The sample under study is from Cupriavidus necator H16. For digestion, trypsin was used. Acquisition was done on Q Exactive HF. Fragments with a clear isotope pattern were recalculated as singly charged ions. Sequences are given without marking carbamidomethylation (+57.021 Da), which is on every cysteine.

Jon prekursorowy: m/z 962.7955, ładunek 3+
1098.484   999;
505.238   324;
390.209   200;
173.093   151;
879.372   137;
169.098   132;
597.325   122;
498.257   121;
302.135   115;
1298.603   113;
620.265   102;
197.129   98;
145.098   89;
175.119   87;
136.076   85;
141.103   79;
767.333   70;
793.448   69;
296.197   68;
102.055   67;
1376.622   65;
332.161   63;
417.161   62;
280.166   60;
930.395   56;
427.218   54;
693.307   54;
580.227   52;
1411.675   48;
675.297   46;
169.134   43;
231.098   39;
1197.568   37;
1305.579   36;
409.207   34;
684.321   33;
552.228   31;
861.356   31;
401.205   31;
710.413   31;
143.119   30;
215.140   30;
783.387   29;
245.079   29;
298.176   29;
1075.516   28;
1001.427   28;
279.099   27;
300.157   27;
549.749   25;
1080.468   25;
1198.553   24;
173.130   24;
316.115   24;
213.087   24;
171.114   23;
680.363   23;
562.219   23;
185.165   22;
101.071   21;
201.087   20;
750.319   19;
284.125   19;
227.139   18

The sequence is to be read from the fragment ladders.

The precursor m/z of 962.7955 at charge 3+ translates to a neutral mass of 2885.365 Da.

Beginning at water plus a proton (19.018), read the y ions from the C-terminus:
y1 175.119: +156.101 = R
y3 390.209: +215.090 = a gap (could be N + T, or Q + S, in either order)
y4 505.238: +115.029 = D
y5 620.265: +115.027 = tentatively D
y6 767.333: +147.068 = F
y7 930.395: +163.062 = Y
y8 1001.427: +71.032 = A
y9 1098.484: +97.057 = P
y10 1197.568: +99.084 = V
y11 1298.603: +101.035 = T
y12 1411.675: +113.072 = L/I
Between the last y ion and the whole peptide (MH+): 1474.70 = a gap (residues unknown)

Series: b; read from: N-terminus; start: a proton (1.007):
b2 173.093: +172.086 = a gap (could be A + T, in either order)
b3 302.135: +129.042 = E
b4 417.161: +115.026 = D
b5 580.227: +163.066 = Y
b6 693.307: +113.080 = L/I
b7 750.319: +57.012 = G
b8 879.372: +129.053 = E
b ion 1305.579: +426.207 = a gap (residues unknown)
b ion 1376.622: +71.043 = A

Joining the ladders at b 1376.622 and y 1411.675: 99.08 = V

These singly charged ions give only part of the sequence: (172.086 Da)EDYLGE(426.207 Da)AVLTVPAYF(115.027 Da)D(215.090 Da)R. Any L could be I.

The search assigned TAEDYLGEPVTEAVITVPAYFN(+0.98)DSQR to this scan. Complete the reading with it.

TA accounts for the 172.086 gap (calc. 172.085).
PVTE accounts for the 426.207 gap (calc. 426.211).
N(+0.98) accounts for the 115.027 gap (calc. 115.027).
SQ accounts for the 215.090 gap (calc. 215.091).
Total: 2885.361 Da calculated, 2885.365 Da from the precursor.

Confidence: very high
Assignments: y1 175.119; y3 390.209; y4 505.238; y5 620.265; y6 767.333; y7 930.395; y8 1001.427; y9 1098.484; y9^2+ 549.749; y10 1197.568; y11 1298.603; y12 1411.675; b2 173.093; b3 302.135; b4 417.161; b5 580.227; b6 693.307; b7 750.319; b8 879.372; b12 1305.579; b13 1376.622; y9-H2O 1080.468; b3-H2O 284.125; b5-H2O 562.219; b6-H2O 675.297; b8-H2O 861.356; a2 145.098; a5 552.228; int PA-CO 141.103; int LG-CO 143.119; int PA 169.098; int PV-CO 169.134; int LG 171.114; int PV 197.129; int AE 201.087; int TE-H2O 213.087; int IT 215.140; int TE 231.098; int ED 245.079; int DY 279.099; int PVT-H2O 280.166; int PVT 298.176; int LGE 300.157; int AED 316.115; int PAY 332.161; int VTEA 401.205; int EPVT 427.218; int PVTEA 498.257; int PVTEAV 597.325; imm Q 101.071; imm E 102.055; imm Y 136.076